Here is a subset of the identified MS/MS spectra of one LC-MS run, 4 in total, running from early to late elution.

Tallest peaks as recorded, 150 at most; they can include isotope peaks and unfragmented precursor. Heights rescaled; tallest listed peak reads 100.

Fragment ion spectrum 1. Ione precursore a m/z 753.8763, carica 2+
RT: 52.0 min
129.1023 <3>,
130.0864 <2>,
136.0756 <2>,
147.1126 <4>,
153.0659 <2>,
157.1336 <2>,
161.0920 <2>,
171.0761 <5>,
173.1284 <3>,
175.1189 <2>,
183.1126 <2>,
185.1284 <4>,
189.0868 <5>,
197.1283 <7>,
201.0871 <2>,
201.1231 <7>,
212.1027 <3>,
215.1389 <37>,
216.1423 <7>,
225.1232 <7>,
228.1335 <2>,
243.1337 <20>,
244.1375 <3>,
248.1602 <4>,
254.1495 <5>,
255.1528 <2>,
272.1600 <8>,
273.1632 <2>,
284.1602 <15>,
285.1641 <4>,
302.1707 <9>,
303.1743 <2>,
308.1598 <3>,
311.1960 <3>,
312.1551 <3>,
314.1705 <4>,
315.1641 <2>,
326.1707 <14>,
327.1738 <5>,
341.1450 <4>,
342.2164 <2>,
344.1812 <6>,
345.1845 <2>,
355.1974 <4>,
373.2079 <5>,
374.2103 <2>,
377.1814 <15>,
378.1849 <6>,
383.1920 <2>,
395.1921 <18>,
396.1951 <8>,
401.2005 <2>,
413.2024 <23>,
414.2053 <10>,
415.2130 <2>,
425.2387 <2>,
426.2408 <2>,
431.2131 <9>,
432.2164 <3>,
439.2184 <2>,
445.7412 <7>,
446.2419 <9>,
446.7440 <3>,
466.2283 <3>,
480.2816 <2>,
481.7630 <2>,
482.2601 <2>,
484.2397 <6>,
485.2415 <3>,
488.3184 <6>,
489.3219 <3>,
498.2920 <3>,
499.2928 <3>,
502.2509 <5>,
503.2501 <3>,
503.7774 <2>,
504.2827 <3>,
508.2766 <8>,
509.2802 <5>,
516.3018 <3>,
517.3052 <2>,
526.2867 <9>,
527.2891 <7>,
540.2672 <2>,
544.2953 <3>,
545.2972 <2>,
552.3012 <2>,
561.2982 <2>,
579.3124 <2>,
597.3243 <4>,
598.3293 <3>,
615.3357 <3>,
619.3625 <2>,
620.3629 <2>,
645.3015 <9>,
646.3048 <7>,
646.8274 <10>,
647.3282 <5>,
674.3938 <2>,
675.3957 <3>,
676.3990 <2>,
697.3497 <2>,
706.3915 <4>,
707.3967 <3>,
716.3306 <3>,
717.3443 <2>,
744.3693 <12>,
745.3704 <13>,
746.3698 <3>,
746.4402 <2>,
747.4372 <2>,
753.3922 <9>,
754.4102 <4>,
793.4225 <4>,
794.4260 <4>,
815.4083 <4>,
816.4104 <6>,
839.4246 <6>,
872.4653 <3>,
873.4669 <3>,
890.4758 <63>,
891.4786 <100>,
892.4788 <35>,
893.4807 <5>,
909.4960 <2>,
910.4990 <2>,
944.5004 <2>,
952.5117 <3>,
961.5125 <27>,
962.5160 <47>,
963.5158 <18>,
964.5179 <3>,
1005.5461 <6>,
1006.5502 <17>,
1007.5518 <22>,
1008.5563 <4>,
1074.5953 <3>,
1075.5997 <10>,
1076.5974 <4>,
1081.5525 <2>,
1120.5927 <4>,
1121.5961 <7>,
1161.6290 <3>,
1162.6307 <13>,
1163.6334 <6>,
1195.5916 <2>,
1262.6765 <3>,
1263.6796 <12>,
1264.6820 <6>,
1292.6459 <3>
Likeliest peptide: [+42.0106]-ATPNELGK[+114.0429]YETK
Assignment confidence: fairly high
Other contenders: none in contention
Elemental formula: C65H103N17O24; Precursor error: +1.2 ppm; Matched intensity: 7%; Backbone bonds with an ion: 9 of 11; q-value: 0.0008; Residues the ladder does not order: G7-K8, Y9-E10
Assigned peaks: y1-H2O at 129.1023 | y1-NH3 at 130.0864 | immonium Y at 136.0756 | y1 at 147.1126 | y2 at 248.1602 | a3 at 284.1602 | a3 13C at 285.1641 | b3 at 312.1551 | y4 at 540.2672 | y10++ at 646.8274 | y10++ 13C at 647.3282 | y11++ at 697.3497 | y6 at 839.4246 | y7 at 952.5117 | y8 at 1081.5525 | y9 at 1195.5916 | y10 at 1292.6459

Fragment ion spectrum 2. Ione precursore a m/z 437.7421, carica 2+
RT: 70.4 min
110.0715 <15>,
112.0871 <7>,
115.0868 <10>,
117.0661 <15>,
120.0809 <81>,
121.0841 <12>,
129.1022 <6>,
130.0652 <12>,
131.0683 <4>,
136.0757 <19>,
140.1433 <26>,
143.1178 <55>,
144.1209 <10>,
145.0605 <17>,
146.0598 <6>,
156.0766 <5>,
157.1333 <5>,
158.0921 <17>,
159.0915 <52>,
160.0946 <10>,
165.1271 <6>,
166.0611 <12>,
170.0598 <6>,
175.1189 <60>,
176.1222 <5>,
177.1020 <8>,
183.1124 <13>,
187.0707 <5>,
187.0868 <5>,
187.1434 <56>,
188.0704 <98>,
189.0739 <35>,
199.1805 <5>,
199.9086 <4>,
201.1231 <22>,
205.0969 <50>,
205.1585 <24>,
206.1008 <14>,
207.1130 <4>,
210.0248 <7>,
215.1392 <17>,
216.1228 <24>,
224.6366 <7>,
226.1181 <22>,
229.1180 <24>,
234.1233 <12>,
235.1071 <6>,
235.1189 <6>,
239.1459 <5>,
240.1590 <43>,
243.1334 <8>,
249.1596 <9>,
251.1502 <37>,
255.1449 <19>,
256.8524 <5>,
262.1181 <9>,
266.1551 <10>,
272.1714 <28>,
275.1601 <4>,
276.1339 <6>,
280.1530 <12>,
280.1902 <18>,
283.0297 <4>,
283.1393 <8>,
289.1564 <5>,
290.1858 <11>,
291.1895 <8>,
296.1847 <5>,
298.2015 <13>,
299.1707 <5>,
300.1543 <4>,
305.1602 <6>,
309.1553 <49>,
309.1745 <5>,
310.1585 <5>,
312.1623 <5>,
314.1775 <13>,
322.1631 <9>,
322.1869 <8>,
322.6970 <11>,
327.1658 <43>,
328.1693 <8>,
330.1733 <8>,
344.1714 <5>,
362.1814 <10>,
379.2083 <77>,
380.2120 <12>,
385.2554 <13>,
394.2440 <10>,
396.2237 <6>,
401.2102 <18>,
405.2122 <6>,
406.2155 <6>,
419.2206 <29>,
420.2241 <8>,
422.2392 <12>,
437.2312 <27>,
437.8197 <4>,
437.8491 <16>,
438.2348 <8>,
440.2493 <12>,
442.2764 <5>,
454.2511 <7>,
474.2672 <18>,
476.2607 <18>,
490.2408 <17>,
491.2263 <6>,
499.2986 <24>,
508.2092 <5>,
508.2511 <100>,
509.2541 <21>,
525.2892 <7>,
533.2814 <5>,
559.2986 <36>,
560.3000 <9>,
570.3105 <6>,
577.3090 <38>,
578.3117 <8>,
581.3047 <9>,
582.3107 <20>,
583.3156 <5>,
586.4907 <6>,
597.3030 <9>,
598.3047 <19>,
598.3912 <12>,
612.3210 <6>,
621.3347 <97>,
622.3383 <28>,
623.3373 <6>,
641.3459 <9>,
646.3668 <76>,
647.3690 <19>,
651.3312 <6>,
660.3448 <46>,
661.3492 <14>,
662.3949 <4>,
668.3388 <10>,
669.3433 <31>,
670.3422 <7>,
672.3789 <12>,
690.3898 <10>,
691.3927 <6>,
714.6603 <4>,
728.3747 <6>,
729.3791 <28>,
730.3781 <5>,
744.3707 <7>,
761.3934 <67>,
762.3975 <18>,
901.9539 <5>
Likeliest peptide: IDFNIPR
Assignment confidence: high
Other contenders: none in contention
Elemental formula: C40H63N11O11; Precursor error: -1.4 ppm; Matched intensity: 19%; Backbone bonds with an ion: 6 of 6; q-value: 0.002; Residues the ladder does not order: none
Assigned peaks: immonium R-NH3 at 112.0871 | immonium F at 120.0809 | immonium F 13C at 121.0841 | y1-NH3 at 158.0921 | y1 at 175.1189 | y1 13C at 176.1222 | a2 at 201.1231 | b2 at 229.1180 | y2-NH3 at 255.1449 | y2 at 272.1714 | y3 at 385.2554 | y4 at 499.2986 | y5 at 646.3668 | y5 13C at 647.3690 | y6-NH3 at 744.3707 | y6 at 761.3934 | y6 13C at 762.3975

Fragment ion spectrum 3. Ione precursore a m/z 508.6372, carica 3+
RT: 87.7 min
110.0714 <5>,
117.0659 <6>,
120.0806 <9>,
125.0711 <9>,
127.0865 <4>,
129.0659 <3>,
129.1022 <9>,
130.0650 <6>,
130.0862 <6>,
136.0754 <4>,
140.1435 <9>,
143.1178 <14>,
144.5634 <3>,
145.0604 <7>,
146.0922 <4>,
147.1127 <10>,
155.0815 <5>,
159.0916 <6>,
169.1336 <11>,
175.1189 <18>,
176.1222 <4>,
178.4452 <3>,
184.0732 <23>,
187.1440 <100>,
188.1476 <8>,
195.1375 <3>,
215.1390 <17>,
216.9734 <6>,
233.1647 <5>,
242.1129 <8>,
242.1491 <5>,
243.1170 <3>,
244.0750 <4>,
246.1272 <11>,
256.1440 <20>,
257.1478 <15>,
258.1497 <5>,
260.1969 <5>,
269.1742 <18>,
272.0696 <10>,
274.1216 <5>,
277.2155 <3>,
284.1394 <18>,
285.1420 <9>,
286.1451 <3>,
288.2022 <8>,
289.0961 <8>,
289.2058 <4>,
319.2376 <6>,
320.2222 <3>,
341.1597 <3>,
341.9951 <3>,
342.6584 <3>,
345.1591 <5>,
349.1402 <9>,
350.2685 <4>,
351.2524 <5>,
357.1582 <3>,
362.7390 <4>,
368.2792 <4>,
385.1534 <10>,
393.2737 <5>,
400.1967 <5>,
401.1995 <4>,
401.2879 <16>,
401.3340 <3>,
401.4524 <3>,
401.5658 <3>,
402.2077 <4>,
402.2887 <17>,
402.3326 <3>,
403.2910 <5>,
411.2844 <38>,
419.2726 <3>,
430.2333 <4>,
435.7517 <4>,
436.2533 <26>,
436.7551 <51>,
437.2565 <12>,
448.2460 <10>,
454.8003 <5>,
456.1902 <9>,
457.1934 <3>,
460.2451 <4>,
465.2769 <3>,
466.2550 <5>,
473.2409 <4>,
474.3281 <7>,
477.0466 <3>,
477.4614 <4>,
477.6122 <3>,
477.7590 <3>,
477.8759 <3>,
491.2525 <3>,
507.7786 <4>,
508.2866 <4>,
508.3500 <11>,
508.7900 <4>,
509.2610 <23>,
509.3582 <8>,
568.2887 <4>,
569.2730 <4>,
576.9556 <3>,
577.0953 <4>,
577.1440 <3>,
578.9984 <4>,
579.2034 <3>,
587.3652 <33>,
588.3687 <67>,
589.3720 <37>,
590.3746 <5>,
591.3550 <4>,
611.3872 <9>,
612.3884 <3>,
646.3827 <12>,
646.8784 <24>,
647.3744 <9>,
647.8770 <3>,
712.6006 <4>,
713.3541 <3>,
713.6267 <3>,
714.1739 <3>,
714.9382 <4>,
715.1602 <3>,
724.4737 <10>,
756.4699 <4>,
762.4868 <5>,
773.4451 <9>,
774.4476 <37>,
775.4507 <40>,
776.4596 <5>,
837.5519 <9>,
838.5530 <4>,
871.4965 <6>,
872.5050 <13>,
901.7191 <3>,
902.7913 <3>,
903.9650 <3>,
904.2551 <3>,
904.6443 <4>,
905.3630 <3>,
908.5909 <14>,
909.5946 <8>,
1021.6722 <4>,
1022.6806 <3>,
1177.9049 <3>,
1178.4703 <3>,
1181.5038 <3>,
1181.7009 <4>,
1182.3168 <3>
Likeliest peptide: TLQC[+57.0215]IALLHTLLK
Assignment confidence: high
Other contenders: none in contention
Elemental formula: C69H122N18O18S; Precursor error: -0.5 ppm; Matched intensity: 23%; Backbone bonds with an ion: 11 of 12; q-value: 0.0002; Residues the ladder does not order: T1-L2
Assigned peaks: immonium H at 110.0714 | y1-H2O at 129.1022 | y1-NH3 at 130.0862 | y1 at 147.1127 | y3++ at 187.1440 | b2 at 215.1390 | y2 at 260.1969 | internal-C[+57.0215]IA at 345.1591 | y6++ at 362.7390 | y11+++ at 437.2565 | y8++ at 454.8003 | y4 at 474.3281 | y10++ at 591.3550 | y5 at 611.3872 | y5 13C at 612.3884 | y11-H2O++ at 646.3827 | y11-NH3++ at 646.8784 | y11-NH3++ 13C at 647.3744 | y11-NH3++ 13C2 at 647.8770 | y6 at 724.4737 | y7 at 837.5519 | y7 13C at 838.5530 | y8 at 908.5909 | y8 13C at 909.5946 | y9 at 1021.6722 | y9 13C at 1022.6806 | y10 at 1181.7009
Probably mixed in: SGPWWLLR, 2+, precursor 507.78. Ions: b2 at 145.0604 | y1 at 175.1189 | b3 at 242.1129 | y2 at 288.2022 | y3 at 401.2879 | y4 at 587.3652 | y5 at 773.4451

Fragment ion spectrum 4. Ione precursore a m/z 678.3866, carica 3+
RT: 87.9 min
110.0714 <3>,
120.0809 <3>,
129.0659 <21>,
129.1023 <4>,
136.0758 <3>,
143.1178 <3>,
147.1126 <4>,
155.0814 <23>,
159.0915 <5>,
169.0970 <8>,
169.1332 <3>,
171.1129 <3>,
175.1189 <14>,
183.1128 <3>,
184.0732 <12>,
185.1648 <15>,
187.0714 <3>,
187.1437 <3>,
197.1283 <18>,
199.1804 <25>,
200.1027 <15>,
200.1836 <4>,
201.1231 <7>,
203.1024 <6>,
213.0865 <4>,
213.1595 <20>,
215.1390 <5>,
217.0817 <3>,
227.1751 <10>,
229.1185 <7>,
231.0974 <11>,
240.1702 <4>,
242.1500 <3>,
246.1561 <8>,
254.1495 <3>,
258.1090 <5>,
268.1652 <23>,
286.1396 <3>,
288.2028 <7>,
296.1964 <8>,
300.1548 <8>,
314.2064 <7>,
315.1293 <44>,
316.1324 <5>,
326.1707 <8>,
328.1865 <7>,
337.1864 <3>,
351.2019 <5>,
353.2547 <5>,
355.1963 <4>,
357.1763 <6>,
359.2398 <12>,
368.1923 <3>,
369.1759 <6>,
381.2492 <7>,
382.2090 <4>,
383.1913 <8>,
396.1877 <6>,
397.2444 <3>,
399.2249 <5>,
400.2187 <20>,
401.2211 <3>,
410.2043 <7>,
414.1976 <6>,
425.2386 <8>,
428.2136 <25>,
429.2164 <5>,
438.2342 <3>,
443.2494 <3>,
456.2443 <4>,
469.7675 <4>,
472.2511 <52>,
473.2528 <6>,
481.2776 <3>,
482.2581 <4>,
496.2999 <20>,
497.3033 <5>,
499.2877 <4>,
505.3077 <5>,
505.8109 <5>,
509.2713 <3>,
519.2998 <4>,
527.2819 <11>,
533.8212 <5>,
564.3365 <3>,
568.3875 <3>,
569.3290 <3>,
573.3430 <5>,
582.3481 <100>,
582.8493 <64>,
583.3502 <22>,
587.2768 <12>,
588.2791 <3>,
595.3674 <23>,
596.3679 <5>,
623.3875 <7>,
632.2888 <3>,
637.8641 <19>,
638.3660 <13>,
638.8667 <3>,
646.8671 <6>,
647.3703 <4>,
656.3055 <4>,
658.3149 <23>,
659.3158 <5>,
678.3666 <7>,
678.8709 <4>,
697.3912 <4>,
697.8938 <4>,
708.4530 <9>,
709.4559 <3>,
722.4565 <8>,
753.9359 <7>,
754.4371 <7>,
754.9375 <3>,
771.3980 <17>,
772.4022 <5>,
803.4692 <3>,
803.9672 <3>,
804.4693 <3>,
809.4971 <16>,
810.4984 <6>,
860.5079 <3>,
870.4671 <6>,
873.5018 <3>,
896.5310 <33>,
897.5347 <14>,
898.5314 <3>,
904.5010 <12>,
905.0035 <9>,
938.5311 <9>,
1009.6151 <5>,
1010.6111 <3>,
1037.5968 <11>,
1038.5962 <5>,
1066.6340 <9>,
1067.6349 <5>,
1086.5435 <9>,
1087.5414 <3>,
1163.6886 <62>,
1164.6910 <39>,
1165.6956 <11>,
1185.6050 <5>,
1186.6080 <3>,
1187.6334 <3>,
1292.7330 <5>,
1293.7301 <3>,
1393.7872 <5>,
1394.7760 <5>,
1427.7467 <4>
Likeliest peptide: GAADIVLTEPGLSTIVHAIR
Assignment confidence: high
Other contenders: none in contention
Elemental formula: C90H153N25O28; Precursor error: +3.1 ppm; Matched intensity: 68%; Backbone bonds with an ion: 18 of 19; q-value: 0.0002; Residues the ladder does not order: G1-A2
Assigned peaks: immonium H at 110.0714 | b2 at 129.0659 | internal-GL-CO at 143.1178 | internal-PG at 155.0814 | internal-GL at 171.1129 | y1 at 175.1189 | internal-LS-H2O at 183.1128 | internal-IV-CO at 185.1648 | internal-AD at 187.0714 | internal-LT-CO at 187.1437 | internal-LT-H2O at 197.1283 | b3 at 200.1027 | internal-LS at 201.1231 | internal-TE-CO at 203.1024 | internal-TE-H2O at 213.0865 | internal-IV at 213.1595 | internal-LT at 215.1390 | internal-DI at 229.1185 | internal-TE at 231.0974 | internal-AAD at 258.1090 | internal-PGL at 268.1652 | y2 at 288.2028 | internal-VLT-H2O at 296.1964 | internal-ADI at 300.1548 | internal-VLT at 314.2064 | b4 at 315.1293 | b4 13C at 316.1324 | internal-DIV at 328.1865 | internal-PGLS at 355.1963 | y3 at 359.2398 | internal-ADIV at 399.2249 | a5 at 400.2187 | a5 13C at 401.2211 | b5-H2O at 410.2043 | b5 at 428.2136 | b5 13C at 429.2164 | internal-VLTE at 443.2494 | internal-PGLST at 456.2443 | y4 at 496.2999 | y4 13C at 497.3033 | a6 at 499.2877 | y9++ at 505.3077 | y9++ 13C at 505.8109 | b6-H2O at 509.2713 | b6 at 527.2819 | y10++ at 533.8212 | internal-PGLSTI at 569.3290 | y11-H2O++ at 573.3430 | y11++ at 582.3481 | y11++ 13C at 582.8493 | y11++ 13C2 at 583.3502 | y5 at 595.3674 | y5 13C at 596.3679 | y12-H2O++ at 637.8641 | y12-H2O++ 13C at 638.3660 | y12-H2O++ 13C2 at 638.8667 | y12++ at 646.8671 | y12++ 13C at 647.3703 | y13++ at 697.3912 | y13++ 13C at 697.8938 | y6 at 708.4530 | y6 13C at 709.4559 | y14++ at 753.9359 | y14++ 13C at 754.4371 | y14++ 13C2 at 754.9375 | y15++ at 803.4692 | y15++ 13C at 803.9672 | y15++ 13C2 at 804.4693 | y7 at 809.4971 | y7 13C at 810.4984 | y8 at 896.5310 | y8 13C at 897.5347 | y8 13C2 at 898.5314 | y9 at 1009.6151 | y9 13C at 1010.6111 | y10 at 1066.6340 | y10 13C at 1067.6349 | y11 at 1163.6886 | y11 13C at 1164.6910 | y11 13C2 at 1165.6956 | y12 at 1292.7330 | y12 13C at 1293.7301 | y13 at 1393.7872

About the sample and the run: The sample was prepared from Phaffia rhodozyma. Sample details: strain: CBS 6938; genotype: wild type; material: cells; time: 12 h culture; extract: K-ε-GG ubiquitin remnant peptide enrichment. Peptides were produced with trypsin as the protease. Instrument: Q Exactive HF-X (fragmentation by HCD).